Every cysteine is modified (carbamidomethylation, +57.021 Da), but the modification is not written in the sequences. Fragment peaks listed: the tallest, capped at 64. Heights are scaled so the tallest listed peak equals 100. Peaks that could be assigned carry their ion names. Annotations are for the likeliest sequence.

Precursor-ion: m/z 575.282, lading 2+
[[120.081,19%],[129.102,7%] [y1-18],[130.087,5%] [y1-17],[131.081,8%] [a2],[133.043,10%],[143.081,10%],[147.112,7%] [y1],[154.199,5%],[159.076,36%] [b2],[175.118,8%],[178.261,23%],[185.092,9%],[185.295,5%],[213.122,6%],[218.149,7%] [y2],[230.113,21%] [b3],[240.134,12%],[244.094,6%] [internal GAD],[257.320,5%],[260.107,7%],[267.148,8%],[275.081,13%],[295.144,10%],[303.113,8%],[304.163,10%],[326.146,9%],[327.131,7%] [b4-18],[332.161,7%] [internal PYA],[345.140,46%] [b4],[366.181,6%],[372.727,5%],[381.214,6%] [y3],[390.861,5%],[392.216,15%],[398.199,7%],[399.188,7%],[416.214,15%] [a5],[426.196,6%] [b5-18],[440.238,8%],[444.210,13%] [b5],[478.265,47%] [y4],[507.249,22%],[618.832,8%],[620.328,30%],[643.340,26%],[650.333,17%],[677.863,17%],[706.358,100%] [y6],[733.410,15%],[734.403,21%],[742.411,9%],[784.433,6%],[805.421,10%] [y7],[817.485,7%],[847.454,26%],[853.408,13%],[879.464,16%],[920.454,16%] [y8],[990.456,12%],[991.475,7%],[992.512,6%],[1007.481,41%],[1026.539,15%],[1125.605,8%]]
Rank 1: TGADVPMPYAK (99%)
Modifications: none; Chemical formula: C51H80N12O16S; Calculated mass: 1148.5536 Da; Intensity explained: 40%; Protein: Pyruvate dehydrogenase E1 component subunit beta, mitochondrial (Pdhb, Q9D051); Residues: 326-336; Organism: Mus musculus; Precursor neutral mass: 1148.549 Da; Cleavage: one end was not made by the enzyme

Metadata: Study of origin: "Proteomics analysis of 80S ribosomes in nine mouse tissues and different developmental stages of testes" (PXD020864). Sample species: Mus musculus. Experimental condition: material: kidney; time: adult; extract: 80S ribosome (monosome) proteins. Digestion of the proteins employed trypsin. Which instrument and fragmentation? Orbitrap Fusion Lumos and HCD.